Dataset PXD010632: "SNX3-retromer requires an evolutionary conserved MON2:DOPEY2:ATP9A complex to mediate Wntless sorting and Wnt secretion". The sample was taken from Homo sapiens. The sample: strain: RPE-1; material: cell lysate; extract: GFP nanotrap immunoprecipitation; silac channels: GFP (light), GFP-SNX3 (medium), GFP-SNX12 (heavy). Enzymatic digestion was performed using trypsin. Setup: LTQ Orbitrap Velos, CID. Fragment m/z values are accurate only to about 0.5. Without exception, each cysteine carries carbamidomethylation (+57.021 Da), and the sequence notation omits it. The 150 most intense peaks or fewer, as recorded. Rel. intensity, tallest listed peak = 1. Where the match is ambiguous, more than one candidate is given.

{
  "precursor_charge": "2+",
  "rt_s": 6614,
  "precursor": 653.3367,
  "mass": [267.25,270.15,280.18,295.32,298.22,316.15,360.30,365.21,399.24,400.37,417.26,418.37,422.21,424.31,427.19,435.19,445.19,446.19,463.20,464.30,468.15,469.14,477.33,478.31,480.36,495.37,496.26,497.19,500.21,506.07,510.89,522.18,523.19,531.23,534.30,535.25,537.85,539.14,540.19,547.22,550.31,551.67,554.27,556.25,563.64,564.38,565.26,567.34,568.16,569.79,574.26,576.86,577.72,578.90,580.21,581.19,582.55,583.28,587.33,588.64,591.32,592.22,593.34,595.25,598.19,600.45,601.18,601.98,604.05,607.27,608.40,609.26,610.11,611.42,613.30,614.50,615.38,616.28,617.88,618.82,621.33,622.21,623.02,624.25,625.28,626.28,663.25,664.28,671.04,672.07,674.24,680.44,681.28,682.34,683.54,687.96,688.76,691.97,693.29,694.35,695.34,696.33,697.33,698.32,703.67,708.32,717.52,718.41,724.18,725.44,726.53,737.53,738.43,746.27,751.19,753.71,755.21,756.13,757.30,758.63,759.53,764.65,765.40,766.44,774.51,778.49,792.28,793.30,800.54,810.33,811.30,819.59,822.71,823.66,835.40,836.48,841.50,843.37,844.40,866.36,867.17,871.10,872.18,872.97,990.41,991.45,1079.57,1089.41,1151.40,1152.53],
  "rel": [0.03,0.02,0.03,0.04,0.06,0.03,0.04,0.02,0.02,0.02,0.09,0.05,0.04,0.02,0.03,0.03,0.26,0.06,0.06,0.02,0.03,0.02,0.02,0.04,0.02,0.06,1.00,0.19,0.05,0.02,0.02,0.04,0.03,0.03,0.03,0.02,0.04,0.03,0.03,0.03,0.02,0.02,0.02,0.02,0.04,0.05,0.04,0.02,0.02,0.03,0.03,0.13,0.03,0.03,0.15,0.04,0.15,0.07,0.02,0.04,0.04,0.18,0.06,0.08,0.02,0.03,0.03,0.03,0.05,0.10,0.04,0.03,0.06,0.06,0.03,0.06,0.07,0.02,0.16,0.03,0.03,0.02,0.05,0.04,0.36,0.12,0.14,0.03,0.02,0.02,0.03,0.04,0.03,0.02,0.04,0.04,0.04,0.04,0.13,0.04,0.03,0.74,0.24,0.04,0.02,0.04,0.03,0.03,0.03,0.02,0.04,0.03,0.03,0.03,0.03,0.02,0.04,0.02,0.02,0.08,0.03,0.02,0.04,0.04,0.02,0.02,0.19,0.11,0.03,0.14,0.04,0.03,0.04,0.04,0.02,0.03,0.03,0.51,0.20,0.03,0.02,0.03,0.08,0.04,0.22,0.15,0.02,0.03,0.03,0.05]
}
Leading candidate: ESVFFAEPPFK[+8.0142]
Confidence: 0.99
Molecular formula: C58[13C]6H88N10[15N]2O17 | Calculated mass: 1304.6532 Da | Matched intensity: 53% | Bonds covered: 7 of 10 | Protein match: Ankycorbin (RAI14, Q9P0K7) | Residues the ladder does not order: E1-V3, P9-F10
Fragment ions: 399.24 y3 | 496.26 y4 | 625.28 y5 | 696.33 y6 | 843.37 y7 | 990.41 y8 | 316.15 b3 | 463.20 b4 | 810.33 b7 | 1151.40 b10 | 607.27 y5-H2O | 445.19 b4-H2O | 592.22 b5-H2O | 663.25 b6-H2O | 792.28 b7-H2O | 435.19 a4 | 446.19 b4-H2O 13C | 464.30 b4 13C | 497.19 y4 13C | 593.34 b5-H2O 13C | 608.40 y5-H2O 13C | 626.28 y5 13C | 664.28 b6-H2O 13C | 697.33 y6 13C | 793.30 b7-H2O 13C | 811.30 b7 13C | 844.40 y7 13C | 991.45 y8 13C